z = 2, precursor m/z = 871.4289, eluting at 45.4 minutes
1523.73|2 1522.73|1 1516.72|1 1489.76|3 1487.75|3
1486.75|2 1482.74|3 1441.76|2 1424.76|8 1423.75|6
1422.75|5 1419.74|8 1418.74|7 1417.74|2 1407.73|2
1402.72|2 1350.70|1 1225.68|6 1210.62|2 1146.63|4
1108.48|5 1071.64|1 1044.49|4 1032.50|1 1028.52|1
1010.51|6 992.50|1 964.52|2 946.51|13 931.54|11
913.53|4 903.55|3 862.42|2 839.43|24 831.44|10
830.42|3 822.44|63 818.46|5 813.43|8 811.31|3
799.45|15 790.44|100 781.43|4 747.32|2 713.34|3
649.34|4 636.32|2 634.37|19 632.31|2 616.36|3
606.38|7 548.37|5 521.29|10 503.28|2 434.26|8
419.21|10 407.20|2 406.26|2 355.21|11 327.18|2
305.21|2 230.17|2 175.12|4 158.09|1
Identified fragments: 175.12 -> y1 +R, 419.21 -> y3 +PM[Oxidation], 811.31 -> y6 +PQS[Phospho], 1108.48 -> y9 +PSL, 434.26 -> b1 +[TMTpro]-E, 521.29 -> b2 +S, 634.37 -> b3 +I, 818.46 -> b5 +PS, 931.54 -> b6 +L, 158.09 -> y1-17, 355.21 -> y3-64, 713.34 -> y6-98, 747.32 -> y6-64, 1010.51 -> y9-98, 1044.49 -> y9-64, 1210.62 -> y11-98, 503.28 -> b2-18, 616.36 -> b3-18, 913.53 -> b6-18, 1225.68 -> b9-98, 406.26 -> a1, 606.38 -> a3, 903.55 -> a6, 822.44 -> precursor-98^2, 839.43 -> precursor-64^2, 862.42 -> precursor-18^2, 305.21 -> intact tag
Assignment: [TMTpro]-ESIPSLPQS[Phospho]PM[Oxidation]R
Probability correct: 99%
Chemical formula: C65[13C]7H122N17[15N]2O26PS
Theoretical neutral mass: 1740.8442 Da
Error: -0.6 ppm
Matched intensity: 48%
Protein match: Histone-lysine N-methyltransferase 2C (KMT2C, Q8NEZ4)
Residues: 4259-4270
Protein's organism: Homo sapiens

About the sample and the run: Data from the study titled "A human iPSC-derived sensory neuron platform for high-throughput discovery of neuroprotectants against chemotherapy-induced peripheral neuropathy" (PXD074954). The sample is from Homo sapiens. Conditions of this sample: run type: fraction series; extract: Fe-NTA phosphopeptide enrichment; fraction: 2. For digestion, trypsin was used. These are HCD spectra acquired on Orbitrap Ascend.